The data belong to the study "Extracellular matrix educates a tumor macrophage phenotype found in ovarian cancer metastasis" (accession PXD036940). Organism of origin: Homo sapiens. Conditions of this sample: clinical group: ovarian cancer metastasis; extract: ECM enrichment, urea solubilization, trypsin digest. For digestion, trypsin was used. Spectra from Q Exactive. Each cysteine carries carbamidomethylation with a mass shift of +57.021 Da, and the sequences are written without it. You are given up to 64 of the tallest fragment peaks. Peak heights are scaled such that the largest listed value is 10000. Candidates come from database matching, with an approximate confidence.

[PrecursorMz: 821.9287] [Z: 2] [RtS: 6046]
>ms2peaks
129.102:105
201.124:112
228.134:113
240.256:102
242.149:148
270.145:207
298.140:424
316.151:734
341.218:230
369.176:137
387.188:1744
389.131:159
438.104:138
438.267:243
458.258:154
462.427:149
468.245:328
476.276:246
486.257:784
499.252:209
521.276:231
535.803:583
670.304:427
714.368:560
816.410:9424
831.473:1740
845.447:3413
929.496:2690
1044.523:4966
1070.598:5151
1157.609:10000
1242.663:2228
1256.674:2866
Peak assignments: 129.102 -> y1-H2O, 201.124 -> internal SL, 298.140 -> b3-H2O, 316.151 -> b3, 369.176 -> b4-H2O, 387.188 -> b4, 458.258 -> y4-H2O, 468.245 -> b5-H2O, 476.276 -> y4, 486.257 -> b5, 714.368 -> b7, 816.410 -> y8, 929.496 -> y9, 1044.523 -> y10, 1157.609 -> y11, 1256.674 -> y12
Possible peptides:
  DSLAVIDIPGADTLDK (0.90)
PTMs: none; Mass error: -2.0 ppm; Intensity explained: 70%; Precursor neutral mass: 1641.843 Da; Termini: one end was not made by the enzyme